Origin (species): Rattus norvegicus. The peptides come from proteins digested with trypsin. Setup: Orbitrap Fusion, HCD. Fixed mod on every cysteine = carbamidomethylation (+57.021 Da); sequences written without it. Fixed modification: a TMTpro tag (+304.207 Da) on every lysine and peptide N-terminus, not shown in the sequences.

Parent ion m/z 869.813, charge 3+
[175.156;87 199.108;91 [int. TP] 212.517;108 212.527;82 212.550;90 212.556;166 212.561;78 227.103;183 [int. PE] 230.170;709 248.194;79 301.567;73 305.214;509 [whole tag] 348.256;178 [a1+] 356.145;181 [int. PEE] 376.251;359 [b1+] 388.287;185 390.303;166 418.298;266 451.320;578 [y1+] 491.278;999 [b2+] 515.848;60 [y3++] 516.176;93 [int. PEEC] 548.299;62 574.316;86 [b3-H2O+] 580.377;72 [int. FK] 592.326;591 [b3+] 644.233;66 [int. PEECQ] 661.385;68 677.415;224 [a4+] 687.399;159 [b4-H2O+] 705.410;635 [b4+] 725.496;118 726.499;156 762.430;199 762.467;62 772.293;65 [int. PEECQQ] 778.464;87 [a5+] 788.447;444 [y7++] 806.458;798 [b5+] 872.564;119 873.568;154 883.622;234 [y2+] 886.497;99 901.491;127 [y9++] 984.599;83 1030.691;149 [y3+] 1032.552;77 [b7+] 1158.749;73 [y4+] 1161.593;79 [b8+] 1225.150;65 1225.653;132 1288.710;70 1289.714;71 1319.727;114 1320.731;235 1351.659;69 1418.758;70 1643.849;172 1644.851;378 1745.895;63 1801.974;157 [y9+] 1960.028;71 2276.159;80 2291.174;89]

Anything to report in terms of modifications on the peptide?
No, none.

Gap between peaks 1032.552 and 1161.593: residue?
They sit 129.041 apart, and that matches glutamate (E) (residue mass 129.043).

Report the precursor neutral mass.
2606.417 Da, obtained as 3 × (m/z − 1.00728).

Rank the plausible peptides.
ADTLTPEECQQFKK
How sure: high, 99%
Alternatives: none